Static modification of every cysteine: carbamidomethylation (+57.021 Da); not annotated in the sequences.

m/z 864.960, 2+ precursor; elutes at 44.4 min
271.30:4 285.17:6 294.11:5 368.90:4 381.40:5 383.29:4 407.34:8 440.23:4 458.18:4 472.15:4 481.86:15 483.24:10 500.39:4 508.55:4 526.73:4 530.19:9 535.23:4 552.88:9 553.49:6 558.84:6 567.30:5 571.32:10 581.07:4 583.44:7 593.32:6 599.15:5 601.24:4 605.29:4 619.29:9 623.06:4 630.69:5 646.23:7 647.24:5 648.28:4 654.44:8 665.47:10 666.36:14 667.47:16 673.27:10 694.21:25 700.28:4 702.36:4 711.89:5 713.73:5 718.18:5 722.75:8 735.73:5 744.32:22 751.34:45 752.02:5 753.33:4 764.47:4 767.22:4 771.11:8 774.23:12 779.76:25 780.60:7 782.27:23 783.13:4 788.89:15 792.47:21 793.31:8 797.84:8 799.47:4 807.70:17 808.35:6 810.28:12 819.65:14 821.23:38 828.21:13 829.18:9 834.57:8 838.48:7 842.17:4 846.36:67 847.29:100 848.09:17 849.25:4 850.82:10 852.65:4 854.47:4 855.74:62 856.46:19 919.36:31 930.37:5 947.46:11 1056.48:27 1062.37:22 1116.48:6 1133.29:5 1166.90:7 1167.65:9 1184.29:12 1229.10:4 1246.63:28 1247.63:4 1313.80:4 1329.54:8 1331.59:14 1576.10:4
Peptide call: NLGLFQHHDAITGTAK[+6.0201] - firm
Modified residues: a heavy SILAC label on K16 | Elemental formula: C70[13C]6H119N23O23 | Share of listed intensity explained: 38% | Bond coverage: 11 of 15 | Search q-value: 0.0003 | Source protein: Alpha-mannosidase 2 (Man2a1, P27046) | Position in protein: 561-576 | Stretches of unproven order: A10-I11, T12-A15
Fragment assignments:
b3 285.17
y5 483.24
y12^2+ 666.36
y7 667.47
b6 673.27
y13^2+ 722.75
y14^2+ 751.34
y8-H2O 764.47
y8 782.27
y8 isotope 783.13
b15^2+ 788.89
b7-H2O 792.47
y15^2+ 807.70
b7 810.28
prec-H2O^2+ 855.74
y9 919.36
b8-NH3 930.37
b8 947.46
y10 1056.48
b9 1062.37
b10-NH3 1116.48
y11 1184.29
b11 1246.63
b11 isotope 1247.63
b12-H2O 1329.54
y12 1331.59

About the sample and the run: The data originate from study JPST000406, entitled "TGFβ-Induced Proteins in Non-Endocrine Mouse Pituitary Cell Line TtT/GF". The sample under study is from Mus musculus. Sample details: strain: TtT/GF; material: cultured cells; silac mix: vehicle (light) and TGFβ (heavy); fraction: fraction 14. The peptides come from proteins digested with trypsin. Data acquired on LTQ Orbitrap. Fragment masses are of low resolution, good to about 0.5 m/z.